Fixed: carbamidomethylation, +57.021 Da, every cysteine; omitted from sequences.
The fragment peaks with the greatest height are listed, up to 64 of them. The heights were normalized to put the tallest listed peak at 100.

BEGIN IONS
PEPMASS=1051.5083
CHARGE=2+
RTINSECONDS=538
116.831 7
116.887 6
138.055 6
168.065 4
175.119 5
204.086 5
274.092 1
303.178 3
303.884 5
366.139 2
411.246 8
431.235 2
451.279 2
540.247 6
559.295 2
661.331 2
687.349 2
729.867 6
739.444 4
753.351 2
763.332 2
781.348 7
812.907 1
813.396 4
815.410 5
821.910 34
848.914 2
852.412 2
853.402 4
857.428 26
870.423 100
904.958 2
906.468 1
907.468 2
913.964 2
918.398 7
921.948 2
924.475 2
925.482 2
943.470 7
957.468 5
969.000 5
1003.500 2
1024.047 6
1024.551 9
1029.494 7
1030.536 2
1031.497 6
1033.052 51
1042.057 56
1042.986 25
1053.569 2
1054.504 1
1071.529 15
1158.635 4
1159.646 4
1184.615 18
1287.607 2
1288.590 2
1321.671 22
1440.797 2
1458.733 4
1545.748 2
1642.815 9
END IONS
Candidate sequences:
- TSAEAPSHHLQQQQQQQR, 0.99
Mods: none
Formula: C85H136N32O31
Calculated mass: 2101.0049 Da
Error: -1.4 ppm
Matched intensity: 42%
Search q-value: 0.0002
Order not shown by the fragments: T1-S2
Fragment annotation: {"y1": 175.119, "y2": 303.178, "y3": 431.235, "y4": 559.295, "y5": 687.349, "y6": 815.410, "y7": 943.470, "y8": 1071.529, "y9": 1184.615, "y10": 1321.671, "y10(2+)": 661.331, "y11": 1458.733, "y11(2+)": 729.867, "y12": 1545.748, "y13": 1642.815, "y13(2+)": 821.910, "y14(2+)": 857.428, "y15(2+)": 921.948, "y16(2+)": 957.468, "b8": 781.348, "b9": 918.398, "b10": 1031.497, "b12": 1287.607, "y8-17": 1054.504, "y13-18(2+)": 812.907, "y13-17(2+)": 813.396, "y14-17(2+)": 848.914, "b8-18": 763.332, "a8": 753.351, "a10": 1003.500, "precursor-17(2+)": 1042.986}

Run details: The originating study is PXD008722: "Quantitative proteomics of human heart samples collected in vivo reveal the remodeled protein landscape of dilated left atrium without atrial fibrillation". The sample analysed here came from Homo sapiens. Experimental condition: material: right atrium biopsy; clinical group: mitral valve regurgitation; fraction: 6. Digestion enzyme: trypsin. Which instrument and fragmentation? Q Exactive and HCD.